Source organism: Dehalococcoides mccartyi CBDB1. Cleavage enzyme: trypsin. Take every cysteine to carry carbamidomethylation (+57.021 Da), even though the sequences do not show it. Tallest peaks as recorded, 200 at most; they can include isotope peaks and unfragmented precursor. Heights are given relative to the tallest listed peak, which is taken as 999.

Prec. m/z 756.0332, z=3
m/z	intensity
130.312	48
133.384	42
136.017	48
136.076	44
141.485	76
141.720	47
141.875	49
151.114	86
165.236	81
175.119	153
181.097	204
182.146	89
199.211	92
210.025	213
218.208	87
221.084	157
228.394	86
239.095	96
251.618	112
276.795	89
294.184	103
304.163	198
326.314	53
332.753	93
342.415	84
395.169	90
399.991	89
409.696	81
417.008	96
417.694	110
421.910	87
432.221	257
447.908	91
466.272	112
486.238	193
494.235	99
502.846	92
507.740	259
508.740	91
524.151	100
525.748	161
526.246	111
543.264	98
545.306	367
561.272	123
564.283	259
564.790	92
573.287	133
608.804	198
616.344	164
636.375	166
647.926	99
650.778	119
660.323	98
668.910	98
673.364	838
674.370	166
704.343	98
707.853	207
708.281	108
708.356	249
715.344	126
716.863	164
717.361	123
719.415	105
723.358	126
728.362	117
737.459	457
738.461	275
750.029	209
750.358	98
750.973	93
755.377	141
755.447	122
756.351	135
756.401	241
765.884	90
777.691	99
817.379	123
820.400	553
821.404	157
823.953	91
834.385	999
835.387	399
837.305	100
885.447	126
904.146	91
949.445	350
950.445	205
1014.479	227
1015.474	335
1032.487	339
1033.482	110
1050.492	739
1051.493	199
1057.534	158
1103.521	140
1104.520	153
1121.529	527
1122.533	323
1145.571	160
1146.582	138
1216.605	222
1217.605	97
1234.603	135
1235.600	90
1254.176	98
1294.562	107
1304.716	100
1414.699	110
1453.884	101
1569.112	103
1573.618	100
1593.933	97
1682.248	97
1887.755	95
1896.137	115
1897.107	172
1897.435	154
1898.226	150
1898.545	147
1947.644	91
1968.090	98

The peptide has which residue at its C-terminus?
R, that is, arginine.

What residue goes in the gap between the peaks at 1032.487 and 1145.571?
A residue mass of 113.084, that of leucine or isoleucine (L/I), matches the observed gap of 113.084.

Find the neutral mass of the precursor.
Neutral mass = 3 × (m/z − 1.00728) = 2265.078 Da.

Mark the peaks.
175.119	y1
304.163	y2
432.221	y3
545.306	y4
616.344	y5
673.364	y6
820.400	y7
949.445	y8
1050.492	y9
525.748	y9^2
1121.529	y10
561.272	y10^2
1234.603	y11
716.863	y13^2
486.238	b5
543.264	b6
834.385	b8
1032.487	b10
1145.571	b11
1216.605	b12
756.401	y7-CH4SO
885.447	y8-CH4SO
1057.534	y10-CH4SO
1103.521	y10-H2O
608.804	y11-H2O^2
1414.699	y13-H2O
707.853	y13-H2O^2
1014.479	b10-H2O
750.029	precursor-H2O^3
136.076	Imm-Y
526.246	y9^2 isotope
674.370	y6 isotope
708.356	y13-H2O^2 isotope
717.361	y13^2 isotope
750.358	precursor-H2O^3 isotope
821.404	y7 isotope
835.387	b8 isotope
950.445	y8 isotope
1033.482	b10 isotope
1051.493	y9 isotope
1104.520	y10-H2O isotope
1122.533	y10 isotope
1146.582	b11 isotope
1217.605	b12 isotope
1235.600	y11 isotope

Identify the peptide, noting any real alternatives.
1. MPSAVGYQPTLATEM[Oxidation]GALQER [almost certain, 99%]

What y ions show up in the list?
y1, y2, y3, y4, y5, y6, y7, y8, y9, y10, y11 and y13.

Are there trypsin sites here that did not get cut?
None present.

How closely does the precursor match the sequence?
The theoretical value, m/z 756.0329, yields a relative error of +0.4 ppm.